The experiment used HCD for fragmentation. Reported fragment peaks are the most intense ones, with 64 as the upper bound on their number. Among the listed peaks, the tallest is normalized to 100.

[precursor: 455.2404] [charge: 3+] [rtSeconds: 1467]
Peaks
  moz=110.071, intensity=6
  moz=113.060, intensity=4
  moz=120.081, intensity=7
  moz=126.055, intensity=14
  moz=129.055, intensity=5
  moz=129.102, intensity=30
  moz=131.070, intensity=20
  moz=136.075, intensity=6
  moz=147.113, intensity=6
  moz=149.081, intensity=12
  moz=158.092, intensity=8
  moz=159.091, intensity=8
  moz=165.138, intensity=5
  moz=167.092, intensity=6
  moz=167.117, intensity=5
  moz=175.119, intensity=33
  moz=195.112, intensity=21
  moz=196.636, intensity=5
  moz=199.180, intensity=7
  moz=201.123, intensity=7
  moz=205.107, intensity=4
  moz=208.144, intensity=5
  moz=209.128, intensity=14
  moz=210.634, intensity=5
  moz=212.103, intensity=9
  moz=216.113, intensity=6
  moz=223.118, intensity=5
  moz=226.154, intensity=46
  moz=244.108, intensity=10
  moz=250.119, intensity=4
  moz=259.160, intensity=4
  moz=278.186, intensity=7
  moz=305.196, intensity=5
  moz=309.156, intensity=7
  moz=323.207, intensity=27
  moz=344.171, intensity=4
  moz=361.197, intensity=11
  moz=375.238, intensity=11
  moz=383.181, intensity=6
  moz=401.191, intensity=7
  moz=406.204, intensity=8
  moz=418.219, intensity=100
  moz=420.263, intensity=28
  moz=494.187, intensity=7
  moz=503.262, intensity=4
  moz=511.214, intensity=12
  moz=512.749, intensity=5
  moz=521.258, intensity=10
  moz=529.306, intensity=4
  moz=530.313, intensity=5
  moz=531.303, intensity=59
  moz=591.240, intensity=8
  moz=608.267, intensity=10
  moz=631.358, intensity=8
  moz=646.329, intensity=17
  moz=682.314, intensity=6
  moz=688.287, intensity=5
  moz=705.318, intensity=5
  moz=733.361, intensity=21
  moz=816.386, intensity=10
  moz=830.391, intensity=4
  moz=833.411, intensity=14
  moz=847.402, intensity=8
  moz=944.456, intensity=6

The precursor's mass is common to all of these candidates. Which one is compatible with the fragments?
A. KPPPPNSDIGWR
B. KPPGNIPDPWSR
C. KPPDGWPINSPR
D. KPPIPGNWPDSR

Answer: A
Matched b and y fragment ions: 16 for A, 4 for B, 5 for C and 4 for D.

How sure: high
Interpreted peaks: 418.219 [y3+]; 531.303 [y4+]; 226.154 [b2+]; 175.119 [y1+]; 420.263 [b4+]; 323.207 [b3+]; 195.112 [int PP]; 733.361 [y6+]; 646.329 [y5+]; 833.411 [b8+]; 209.128 [b2-NH3+]; 511.214 [int PPNSD]; 361.197 [y2+]; 244.108 [int GW]; 521.258 [y9++]; 816.386 [b8-NH3+]; 608.267 [int PPPNSD]; 212.103 [int PN]; 631.358 [b6+]; 406.204 [int PPPN]; 159.091 [W immonium]; 847.402 [y7+]; 158.092 [y1-NH3+]; 309.156 [int PPN]; 401.191 [y3-NH3+]; 944.456 [y8+]; 216.113 [int GW-CO]; 305.196 [b3-H2O+]; 512.749 [y9-NH3++]; 167.117 [int PP-CO]; 208.144 [b2-H2O+]; 210.634 [b4++]; 344.171 [y2-NH3+]; 503.262 [int PPPPN]; 259.160 [b5++]